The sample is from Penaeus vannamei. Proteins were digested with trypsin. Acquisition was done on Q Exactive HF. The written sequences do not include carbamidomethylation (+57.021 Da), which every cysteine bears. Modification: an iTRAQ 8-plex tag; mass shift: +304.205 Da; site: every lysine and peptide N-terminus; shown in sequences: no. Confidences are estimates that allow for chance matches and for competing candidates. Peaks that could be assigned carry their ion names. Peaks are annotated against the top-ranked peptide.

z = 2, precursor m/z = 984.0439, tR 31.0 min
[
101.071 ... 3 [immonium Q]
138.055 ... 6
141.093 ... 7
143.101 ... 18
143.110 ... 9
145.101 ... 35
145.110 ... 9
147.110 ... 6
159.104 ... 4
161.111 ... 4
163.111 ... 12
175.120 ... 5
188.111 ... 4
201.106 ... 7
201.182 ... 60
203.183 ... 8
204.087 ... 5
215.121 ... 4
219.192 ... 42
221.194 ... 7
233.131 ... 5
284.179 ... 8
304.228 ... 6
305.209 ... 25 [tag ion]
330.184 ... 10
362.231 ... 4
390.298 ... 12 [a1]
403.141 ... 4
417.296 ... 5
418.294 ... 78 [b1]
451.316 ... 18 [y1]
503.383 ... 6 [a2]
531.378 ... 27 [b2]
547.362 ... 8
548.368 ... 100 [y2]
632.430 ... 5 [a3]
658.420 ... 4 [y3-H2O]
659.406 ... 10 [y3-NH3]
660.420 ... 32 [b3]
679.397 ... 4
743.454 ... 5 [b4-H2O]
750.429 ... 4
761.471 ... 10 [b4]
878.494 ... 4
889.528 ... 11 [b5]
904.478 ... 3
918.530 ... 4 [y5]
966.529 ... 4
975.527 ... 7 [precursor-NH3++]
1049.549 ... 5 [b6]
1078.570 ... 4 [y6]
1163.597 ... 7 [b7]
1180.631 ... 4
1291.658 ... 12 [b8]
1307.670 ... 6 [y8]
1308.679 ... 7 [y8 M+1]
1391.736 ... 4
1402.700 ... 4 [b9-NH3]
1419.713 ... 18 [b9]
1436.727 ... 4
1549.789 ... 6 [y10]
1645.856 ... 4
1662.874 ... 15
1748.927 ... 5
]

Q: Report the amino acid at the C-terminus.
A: Lysine, K.

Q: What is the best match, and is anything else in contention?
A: LLETQCNQQPK [99%]

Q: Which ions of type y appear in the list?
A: y1, y2, y5, y6, y8 and y10.

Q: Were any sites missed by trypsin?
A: Count: 0.

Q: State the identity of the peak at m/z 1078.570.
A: mz=1078.570; ion=y6; description=the last 6 residues (CNQQPK), charge 1+